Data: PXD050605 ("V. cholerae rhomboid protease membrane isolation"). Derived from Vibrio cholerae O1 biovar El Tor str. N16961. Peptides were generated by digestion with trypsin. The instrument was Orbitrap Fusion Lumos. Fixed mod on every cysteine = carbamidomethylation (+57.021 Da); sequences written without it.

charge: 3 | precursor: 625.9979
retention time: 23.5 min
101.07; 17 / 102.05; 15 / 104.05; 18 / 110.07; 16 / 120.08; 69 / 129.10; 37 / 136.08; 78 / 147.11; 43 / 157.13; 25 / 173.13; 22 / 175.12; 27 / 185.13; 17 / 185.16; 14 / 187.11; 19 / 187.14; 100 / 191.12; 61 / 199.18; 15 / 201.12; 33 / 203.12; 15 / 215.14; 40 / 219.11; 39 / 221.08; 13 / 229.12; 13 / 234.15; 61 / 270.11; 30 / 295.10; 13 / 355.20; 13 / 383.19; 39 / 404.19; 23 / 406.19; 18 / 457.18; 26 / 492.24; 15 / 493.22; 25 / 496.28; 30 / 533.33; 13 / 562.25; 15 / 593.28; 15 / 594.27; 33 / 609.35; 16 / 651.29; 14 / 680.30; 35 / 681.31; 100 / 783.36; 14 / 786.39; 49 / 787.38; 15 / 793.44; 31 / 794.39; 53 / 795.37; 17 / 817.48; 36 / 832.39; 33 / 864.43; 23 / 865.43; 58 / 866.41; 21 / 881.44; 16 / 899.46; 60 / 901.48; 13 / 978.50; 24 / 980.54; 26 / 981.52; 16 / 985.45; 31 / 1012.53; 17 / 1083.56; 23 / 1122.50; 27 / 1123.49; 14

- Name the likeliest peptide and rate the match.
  {"AFGQPGDILLAISTSGNSK": "secure"}

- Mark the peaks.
  y1+: 147.11
y2+: 234.15
y5+: 492.24
y6+: 593.28
y9+: 864.43
b2+: 219.11
b4+: 404.19
b8+: 786.39
b9+: 899.46
b10+: 1012.53
b11+: 1083.56
y1-H2O+: 129.10
b9-H2O+: 881.44
a2+: 191.12
int PGDI: 383.19
int PGDILL: 609.35
immonium Q: 101.07
immonium F: 120.08

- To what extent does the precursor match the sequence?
  Taking 625.9985 as the calculated m/z, the error equals -1.0 ppm.

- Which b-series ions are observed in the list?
  b2, b4, b8, b9, b10 and b11.

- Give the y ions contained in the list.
  y1, y2, y5, y6 and y9.